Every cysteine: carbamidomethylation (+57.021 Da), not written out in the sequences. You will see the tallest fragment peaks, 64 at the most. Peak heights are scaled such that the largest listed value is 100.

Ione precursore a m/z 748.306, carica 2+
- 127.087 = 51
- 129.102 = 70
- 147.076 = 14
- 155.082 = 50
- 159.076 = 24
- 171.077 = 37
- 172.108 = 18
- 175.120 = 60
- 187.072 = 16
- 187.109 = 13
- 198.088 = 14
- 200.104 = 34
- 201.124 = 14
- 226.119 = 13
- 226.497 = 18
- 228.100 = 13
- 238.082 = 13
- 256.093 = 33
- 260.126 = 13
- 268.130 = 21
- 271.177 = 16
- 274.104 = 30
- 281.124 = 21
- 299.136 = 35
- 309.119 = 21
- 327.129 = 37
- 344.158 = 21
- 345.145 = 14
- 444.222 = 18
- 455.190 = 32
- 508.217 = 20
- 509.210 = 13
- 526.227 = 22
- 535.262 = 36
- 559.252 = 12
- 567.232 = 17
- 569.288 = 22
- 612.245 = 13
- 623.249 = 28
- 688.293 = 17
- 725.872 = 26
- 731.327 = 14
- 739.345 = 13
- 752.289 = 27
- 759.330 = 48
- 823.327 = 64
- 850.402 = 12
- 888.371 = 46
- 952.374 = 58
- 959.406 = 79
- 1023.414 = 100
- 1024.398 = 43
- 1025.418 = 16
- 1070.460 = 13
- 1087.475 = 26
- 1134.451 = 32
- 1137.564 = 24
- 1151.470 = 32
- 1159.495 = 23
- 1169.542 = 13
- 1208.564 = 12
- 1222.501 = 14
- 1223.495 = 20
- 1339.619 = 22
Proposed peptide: EGSAQAEAEDM(+15.99)ADR (high)
PTMs: oxidation on M11
Calculated monoisotopic mass: 1494.5893 Da
Explained intensity: 54%
Bonds covered: 10 of 13
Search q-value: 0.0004
Stretches of unproven order: E1-G2, M11-D13
Ion assignments:
- 127.087 = 51 "?"
- 129.102 = 70 "?"
- 147.076 = 14 "?"
- 155.082 = 50 "?"
- 159.076 = 24 "a2"
- 171.077 = 37 "?"
- 172.108 = 18 "?"
- 175.120 = 60 "y1"
- 187.072 = 16 "b2"
- 187.109 = 13 "?"
- 198.088 = 14 "?"
- 200.104 = 34 "?"
- 201.124 = 14 "?"
- 226.119 = 13 "?"
- 226.497 = 18 "?"
- 228.100 = 13 "?"
- 238.082 = 13 "?"
- 256.093 = 33 "b3-H2O"
- 260.126 = 13 "?"
- 268.130 = 21 "?"
- 271.177 = 16 "?"
- 274.104 = 30 "b3"
- 281.124 = 21 "?"
- 299.136 = 35 "?"
- 309.119 = 21 "?"
- 327.129 = 37 "b4-H2O"
- 344.158 = 21 "y3-NH3"
- 345.145 = 14 "b4"
- 444.222 = 18 "y4-CH4SO"
- 455.190 = 32 "b5-H2O"
- 508.217 = 20 "y4"
- 509.210 = 13 "?"
- 526.227 = 22 "b6-H2O"
- 535.262 = 36 "?"
- 559.252 = 12 "y5-CH4SO"
- 567.232 = 17 "y10-H2O^2+"
- 569.288 = 22 "?"
- 612.245 = 13 "?"
- 623.249 = 28 "y5"
- 688.293 = 17 "y6-CH4SO"
- 725.872 = 26 "?"
- 731.327 = 14 "?"
- 739.345 = 13 "?"
- 752.289 = 27 "y6"
- 759.330 = 48 "y7-CH4SO"
- 823.327 = 64 "y7"
- 850.402 = 12 "?"
- 888.371 = 46 "y8-CH4SO"
- 952.374 = 58 "y8"
- 959.406 = 79 "y9-CH4SO"
- 1023.414 = 100 "y9"
- 1024.398 = 43 "?"
- 1025.418 = 16 "?"
- 1070.460 = 13 "?"
- 1087.475 = 26 "y10-CH4SO"
- 1134.451 = 32 "y10-NH3"
- 1137.564 = 24 "?"
- 1151.470 = 32 "y10"
- 1159.495 = 23 "?"
- 1169.542 = 13 "?"
- 1208.564 = 12 "?"
- 1222.501 = 14 "y11"
- 1223.495 = 20 "y11 iso1"
- 1339.619 = 22 "?"

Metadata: Taxonomy: Sporothrix sp. The enzyme used for digestion was trypsin. The instrument in this experiment was Orbitrap Exploris 480; ions were fragmented by HCD.